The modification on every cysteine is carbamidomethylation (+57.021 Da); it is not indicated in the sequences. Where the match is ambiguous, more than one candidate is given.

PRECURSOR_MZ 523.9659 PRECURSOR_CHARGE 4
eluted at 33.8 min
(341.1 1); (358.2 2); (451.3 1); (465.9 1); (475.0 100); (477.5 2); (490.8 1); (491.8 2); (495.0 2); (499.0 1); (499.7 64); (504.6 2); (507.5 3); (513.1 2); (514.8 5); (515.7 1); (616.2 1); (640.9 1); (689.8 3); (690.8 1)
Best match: REGKEDEAS[Phospho]T[Phospho]DVDEKPK, 90%
PTMs: phosphorylation on S9 and phosphorylation on T10
Calculated mass: 2091.8399 Da
Share of listed intensity explained: 33%
Cleavages seen: 0 of 16
From protein: Monocarboxylate transporter 1 (Slc16a1, P53986)
Protein's organism: Mus musculus
Residues the ladder does not order: R1-K17
Annotated peaks:
499.7,p-H3PO4++++

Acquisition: Species of origin: Mus musculus. Protease for the digest: trypsin. Spectra from LTQ Orbitrap Elite, fragmentation method CID. Fragment m/z values are accurate only to about 0.5.